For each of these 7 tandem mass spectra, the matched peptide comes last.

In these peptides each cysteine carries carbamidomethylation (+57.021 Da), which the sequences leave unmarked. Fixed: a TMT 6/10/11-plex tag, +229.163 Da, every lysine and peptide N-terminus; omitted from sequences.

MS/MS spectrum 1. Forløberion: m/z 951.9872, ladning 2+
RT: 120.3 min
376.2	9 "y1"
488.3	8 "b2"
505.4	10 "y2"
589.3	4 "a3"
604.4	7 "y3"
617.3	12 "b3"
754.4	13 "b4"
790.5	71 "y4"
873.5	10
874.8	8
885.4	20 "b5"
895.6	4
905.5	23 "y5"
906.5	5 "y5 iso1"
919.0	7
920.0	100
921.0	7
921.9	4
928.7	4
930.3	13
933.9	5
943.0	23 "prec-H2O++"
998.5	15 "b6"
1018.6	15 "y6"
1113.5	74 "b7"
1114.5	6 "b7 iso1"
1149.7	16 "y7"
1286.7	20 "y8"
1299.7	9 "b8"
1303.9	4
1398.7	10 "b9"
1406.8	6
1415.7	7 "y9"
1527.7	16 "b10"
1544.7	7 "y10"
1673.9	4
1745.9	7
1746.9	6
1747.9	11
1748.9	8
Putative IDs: {"EEEHMIDWVEK": "99%"}

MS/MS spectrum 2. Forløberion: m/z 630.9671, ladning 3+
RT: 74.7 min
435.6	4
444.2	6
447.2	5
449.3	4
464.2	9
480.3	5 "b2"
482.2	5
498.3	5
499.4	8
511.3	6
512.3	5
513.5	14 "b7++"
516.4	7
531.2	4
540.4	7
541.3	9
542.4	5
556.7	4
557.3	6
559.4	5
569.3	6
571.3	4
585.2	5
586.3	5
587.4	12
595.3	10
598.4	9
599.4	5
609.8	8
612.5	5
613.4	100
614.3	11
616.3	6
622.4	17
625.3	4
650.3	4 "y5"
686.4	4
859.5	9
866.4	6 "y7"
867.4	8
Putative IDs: {"HLEEMGVSEEM(ox)QAR": "90%"}

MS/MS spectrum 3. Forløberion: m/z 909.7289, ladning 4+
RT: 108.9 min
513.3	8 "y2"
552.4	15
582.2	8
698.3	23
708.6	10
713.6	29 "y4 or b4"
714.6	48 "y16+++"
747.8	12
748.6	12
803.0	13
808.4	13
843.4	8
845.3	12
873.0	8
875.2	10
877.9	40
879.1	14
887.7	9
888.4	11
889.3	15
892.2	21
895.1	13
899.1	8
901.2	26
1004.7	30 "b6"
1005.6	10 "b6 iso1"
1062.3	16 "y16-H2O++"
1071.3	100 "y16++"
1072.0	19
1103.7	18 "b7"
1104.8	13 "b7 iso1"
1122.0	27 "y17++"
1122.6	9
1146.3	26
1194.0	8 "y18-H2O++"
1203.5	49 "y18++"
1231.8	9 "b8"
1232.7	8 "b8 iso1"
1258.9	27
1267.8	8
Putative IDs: {"ILQEYQVQYTPQGDSDDGKGNQTVHK": "90%"}

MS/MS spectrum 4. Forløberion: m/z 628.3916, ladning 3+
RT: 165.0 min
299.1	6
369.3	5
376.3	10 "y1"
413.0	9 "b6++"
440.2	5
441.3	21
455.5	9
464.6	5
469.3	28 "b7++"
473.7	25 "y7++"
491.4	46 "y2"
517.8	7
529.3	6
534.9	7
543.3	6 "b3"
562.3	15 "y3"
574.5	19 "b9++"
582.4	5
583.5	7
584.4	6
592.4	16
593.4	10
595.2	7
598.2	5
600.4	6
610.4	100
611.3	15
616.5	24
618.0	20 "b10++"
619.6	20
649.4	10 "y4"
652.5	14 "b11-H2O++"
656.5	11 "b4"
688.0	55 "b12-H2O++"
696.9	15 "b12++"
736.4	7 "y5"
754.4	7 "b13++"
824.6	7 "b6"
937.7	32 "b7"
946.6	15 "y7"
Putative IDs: {"TLVLPALPLSSADK": "99%"}

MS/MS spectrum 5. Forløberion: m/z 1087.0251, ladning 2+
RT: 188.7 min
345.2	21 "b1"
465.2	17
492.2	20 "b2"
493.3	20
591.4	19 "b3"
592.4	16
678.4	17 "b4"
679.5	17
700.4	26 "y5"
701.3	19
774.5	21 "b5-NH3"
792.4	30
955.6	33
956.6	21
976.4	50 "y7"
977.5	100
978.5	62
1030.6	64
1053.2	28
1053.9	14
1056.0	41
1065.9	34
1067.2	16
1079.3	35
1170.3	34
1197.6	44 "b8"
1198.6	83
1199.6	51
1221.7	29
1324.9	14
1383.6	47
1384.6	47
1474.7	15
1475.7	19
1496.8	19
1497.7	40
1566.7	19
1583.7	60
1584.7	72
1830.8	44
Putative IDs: {"DFVSLYQDFENFYTR": "90%"}

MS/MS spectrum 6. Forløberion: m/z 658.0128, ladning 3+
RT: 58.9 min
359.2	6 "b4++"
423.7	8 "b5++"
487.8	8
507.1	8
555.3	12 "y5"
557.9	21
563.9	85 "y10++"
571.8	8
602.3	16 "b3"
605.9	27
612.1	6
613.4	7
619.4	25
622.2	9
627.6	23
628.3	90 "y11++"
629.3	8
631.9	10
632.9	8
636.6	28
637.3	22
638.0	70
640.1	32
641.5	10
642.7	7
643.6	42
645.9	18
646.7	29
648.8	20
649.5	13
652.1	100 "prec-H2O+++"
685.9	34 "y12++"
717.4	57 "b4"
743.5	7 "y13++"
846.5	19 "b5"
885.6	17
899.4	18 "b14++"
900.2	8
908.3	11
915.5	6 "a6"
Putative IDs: {"TRDDEPTCGRPLGIR": "90%"}

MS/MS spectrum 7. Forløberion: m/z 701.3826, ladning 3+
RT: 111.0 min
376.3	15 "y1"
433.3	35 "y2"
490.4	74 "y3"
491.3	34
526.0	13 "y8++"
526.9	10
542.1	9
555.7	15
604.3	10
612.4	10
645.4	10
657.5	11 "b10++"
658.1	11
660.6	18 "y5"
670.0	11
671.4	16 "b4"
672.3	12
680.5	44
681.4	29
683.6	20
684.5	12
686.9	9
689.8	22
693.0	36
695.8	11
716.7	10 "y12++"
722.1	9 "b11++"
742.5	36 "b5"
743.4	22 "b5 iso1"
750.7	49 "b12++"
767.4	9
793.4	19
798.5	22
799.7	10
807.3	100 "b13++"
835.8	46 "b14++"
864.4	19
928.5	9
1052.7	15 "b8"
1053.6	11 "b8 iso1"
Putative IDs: {"VNVEAPNVNM(ox)EGLGGK": "99%"}

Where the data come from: The analysed material came from Mus musculus. Recorded for this sample: strain: NIH3T3; material: cell lysate; extract: biotinylated 20(S)-hydroxycholesterol probe pulldown; method: TMT6plex labelling, real-time search. Protease used: trypsin. The technique used to fragment the peptides was CID. Fragment tolerance: 0.5 m/z.